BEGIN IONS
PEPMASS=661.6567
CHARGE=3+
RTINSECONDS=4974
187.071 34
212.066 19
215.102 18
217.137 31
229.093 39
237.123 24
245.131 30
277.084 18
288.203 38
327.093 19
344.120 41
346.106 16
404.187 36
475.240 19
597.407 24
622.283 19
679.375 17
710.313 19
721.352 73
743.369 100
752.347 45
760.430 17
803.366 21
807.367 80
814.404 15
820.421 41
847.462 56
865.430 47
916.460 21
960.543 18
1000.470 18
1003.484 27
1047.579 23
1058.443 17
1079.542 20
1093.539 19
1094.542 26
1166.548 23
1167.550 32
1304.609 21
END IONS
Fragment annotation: 710.313 -> y6+, 807.367 -> y7+, 404.187 -> y7++, 622.283 -> b6+, 721.352 -> b7+, 820.421 -> b8+, 743.369 -> y7-CH4SO+, 814.404 -> y8-CH4SO+, 1000.470 -> y10-CH4SO+
Assignment: SGKYDAVVVDAAPTGETM(+15.99)R - 0.90
Share of listed intensity explained: 33%; From protein: arsenite-transporting ATPase (CT1939, Q8KB52); Precursor neutral mass: 1981.948 Da; Order not fixed by the main ion series: S1-A6, V9-A12, T14-R19

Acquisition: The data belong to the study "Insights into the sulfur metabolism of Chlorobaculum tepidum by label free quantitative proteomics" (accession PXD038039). The biological source of the sample is Chlorobaculum tepidum TLS. Enzyme: trypsin. These are HCD spectra.